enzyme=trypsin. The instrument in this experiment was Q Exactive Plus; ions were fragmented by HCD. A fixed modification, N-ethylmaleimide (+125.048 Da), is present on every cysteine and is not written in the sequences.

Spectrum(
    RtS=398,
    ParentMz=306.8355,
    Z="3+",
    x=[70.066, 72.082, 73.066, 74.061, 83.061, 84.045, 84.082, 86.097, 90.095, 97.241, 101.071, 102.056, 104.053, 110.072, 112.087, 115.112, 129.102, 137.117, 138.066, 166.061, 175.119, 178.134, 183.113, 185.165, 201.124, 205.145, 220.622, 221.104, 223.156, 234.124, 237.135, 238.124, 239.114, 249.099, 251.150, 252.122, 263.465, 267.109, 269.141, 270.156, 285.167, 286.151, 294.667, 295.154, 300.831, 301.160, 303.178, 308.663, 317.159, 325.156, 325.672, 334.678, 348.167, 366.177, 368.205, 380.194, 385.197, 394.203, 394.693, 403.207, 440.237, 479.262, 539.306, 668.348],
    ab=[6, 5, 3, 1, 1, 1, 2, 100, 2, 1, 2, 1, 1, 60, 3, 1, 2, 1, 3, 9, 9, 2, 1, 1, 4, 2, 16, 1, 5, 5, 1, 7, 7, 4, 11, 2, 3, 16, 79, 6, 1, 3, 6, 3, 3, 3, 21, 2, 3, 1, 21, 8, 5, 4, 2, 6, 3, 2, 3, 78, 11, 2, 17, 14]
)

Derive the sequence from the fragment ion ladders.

Precursor m/z 306.8355, charge 3+, neutral mass 917.485 Da.

Stepping through the y ions from the C-terminus, beginning from water plus a proton (19.018):
y1 175.119: +156.101 = R
y2 303.178: +128.059 = Q
y3 440.237: +137.059 = H
y4 539.306: +99.069 = V
y5 668.348: +129.042 = E
Remainder from the last y ion to MH+: 250.14 = a gap (could be H + L/I, in either order)

b ladder as read from the N-terminus, with a proton (1.007) as the base:
b2 251.150: +250.143 = a gap (could be H + L/I, in either order)
b3 380.194: +129.044 = E
b4 479.262: +99.068 = V
From: last b ion; to: whole peptide (MH+ - H2O); difference: 421.22 = an open gap

These steps get as far as [250.143]EVHQR, leaving the gaps open.

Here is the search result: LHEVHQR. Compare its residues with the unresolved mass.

LH weighs 250.143, for the gap of 250.143.
Whole peptide: calculated 917.483 Da, measured 917.485.

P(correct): 99%
Fragment ions: Imm-L/I at 86.097; y6^3 at 269.141; y6^2 at 403.207; Imm-H at 110.072; y5-H2O^2 at 325.672; y2 at 303.178; y4 at 539.306; y3^2 at 220.622; internal HE at 267.109; y5 at 668.348; b2 at 251.150; y3 at 440.237; y1 at 175.119; y5^2 at 334.678; internal HE-CO at 239.114; y4^2 at 270.156; b3 at 380.194; Imm-V at 72.082; internal HEV-H2O at 348.167; a2 at 223.156; internal HE-H2O at 249.099; internal HEV at 366.177; y2-NH3 at 286.151; parent-NH3^3 at 301.160; parent-H2O^3 at 300.831; Imm-R-NH3 at 112.087; y6-NH3^2 at 394.693; y6-H2O^2 at 394.203; b5^2 at 308.663; Imm-Q at 101.071; b4 at 479.262; Imm-E-H2O at 84.045; y2-H2O at 285.167; internal VH at 237.135; Imm-E at 102.056